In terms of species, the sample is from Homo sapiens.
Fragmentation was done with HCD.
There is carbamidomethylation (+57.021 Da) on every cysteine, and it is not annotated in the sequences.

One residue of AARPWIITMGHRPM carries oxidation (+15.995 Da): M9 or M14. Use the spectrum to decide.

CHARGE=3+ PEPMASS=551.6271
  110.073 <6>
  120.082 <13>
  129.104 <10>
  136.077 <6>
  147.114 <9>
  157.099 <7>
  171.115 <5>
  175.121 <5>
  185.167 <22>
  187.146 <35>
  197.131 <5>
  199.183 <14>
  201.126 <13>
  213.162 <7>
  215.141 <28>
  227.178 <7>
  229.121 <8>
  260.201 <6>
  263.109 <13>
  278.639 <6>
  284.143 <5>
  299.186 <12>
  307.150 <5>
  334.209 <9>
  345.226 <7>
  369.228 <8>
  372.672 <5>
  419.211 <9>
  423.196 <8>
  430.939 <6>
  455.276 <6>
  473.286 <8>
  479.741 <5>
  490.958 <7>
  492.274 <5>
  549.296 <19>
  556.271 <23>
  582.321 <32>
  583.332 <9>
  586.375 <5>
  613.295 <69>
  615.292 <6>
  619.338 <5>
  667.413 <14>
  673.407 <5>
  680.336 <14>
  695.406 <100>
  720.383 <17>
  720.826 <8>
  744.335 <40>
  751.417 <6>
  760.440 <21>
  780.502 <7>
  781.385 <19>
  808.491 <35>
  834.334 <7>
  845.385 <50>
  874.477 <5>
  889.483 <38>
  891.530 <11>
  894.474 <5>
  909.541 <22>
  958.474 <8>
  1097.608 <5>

The ion evidence from y(2) at 263.109, y(4) at 556.271 and y(5) at 613.295 matches a modified M14 and not a modification on M9. The modification is located at M14, i.e. AARPWIITMGHRPM[+15.9949].

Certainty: 99%
Annotated peaks: 263.109 is y(2) | 419.211 is y(3) | 556.271 is y(4) | 278.639 is y(4)^2+ | 613.295 is y(5) | 307.150 is y(5)^2+ | 744.335 is y(6) | 372.672 is y(6)^2+ | 845.385 is y(7) | 423.196 is y(7)^2+ | 958.474 is y(8) | 479.741 is y(8)^2+ | 299.186 is b(3) | 582.321 is b(5) | 695.406 is b(6) | 808.491 is b(7) | 909.541 is b(8) | 455.276 is b(8)^2+ | 1097.608 is b(10) | 492.274 is y(4)-64 | 549.296 is y(5)-64 | 680.336 is y(6)-64 | 781.385 is y(7)-64 | 894.474 is y(8)-64 | 891.530 is b(8)-18 | 667.413 is a(6) | 187.146 is IT-28 internal | 197.131 is IT-18 internal | 199.183 is II-28 internal | 215.141 is IT internal | 227.178 is II internal | 284.143 is PW internal | 110.073 is imm. H